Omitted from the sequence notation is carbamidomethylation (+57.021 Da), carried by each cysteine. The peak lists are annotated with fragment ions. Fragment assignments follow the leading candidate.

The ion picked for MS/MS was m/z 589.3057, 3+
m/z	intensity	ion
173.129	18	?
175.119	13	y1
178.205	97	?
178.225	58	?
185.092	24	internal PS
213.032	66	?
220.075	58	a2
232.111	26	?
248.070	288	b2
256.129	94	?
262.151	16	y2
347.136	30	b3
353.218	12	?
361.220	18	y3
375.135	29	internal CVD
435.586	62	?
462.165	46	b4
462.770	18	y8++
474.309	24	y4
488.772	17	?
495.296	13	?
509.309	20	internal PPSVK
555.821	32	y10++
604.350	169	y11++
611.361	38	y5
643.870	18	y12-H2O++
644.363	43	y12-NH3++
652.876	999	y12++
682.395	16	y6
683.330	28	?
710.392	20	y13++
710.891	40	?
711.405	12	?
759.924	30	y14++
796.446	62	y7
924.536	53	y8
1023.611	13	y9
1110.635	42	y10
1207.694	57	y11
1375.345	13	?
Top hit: SCVDPPSVKNAHIVSR
Reliability: very high
Modifications: only the fixed ones; Precursor neutral mass: 1764.895 Da; Cleavage: one end was not made by the enzyme

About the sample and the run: The specimen is from Macaca mulatta. Conditions of this sample: material: depleted plasma; health: cortical injury of primary motor cortex; time: 14 days after injury (before second infusion). Proteins were cut into peptides with trypsin. Setup: Orbitrap Fusion Lumos, HCD.